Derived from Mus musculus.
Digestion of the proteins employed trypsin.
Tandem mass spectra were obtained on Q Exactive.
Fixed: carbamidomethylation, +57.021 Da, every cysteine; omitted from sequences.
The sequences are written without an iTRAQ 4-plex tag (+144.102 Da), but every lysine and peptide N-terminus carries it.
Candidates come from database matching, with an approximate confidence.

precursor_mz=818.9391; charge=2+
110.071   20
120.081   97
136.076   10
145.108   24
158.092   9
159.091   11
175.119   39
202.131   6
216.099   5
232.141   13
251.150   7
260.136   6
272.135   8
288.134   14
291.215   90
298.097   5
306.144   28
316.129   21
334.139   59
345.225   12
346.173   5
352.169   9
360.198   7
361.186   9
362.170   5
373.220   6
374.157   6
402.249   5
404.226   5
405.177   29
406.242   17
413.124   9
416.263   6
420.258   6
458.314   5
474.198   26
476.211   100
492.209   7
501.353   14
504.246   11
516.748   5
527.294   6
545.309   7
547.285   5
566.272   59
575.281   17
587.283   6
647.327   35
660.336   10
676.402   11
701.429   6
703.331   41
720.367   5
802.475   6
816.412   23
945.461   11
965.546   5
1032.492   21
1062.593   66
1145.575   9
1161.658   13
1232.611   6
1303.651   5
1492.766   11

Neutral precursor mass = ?
1635.864 Da, the result of (m/z minus 1.00728) times 2.

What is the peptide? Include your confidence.
SEDVPYTAALTAVR, secure, 99%

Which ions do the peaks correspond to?
immonium Y (136.076), cleaved tag (145.108), y1-NH3 (158.092), y1 (175.119), b1 (232.141), y3 (345.225), b2 (361.186), PYT internal (362.170), b3 (476.211), PYTAA internal (504.246), a4 (547.285), b4 (575.281), y7 (701.429), y8 (802.475), y9 (965.546), y10 (1062.593), y11 (1161.658)

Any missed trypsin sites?
No site was missed.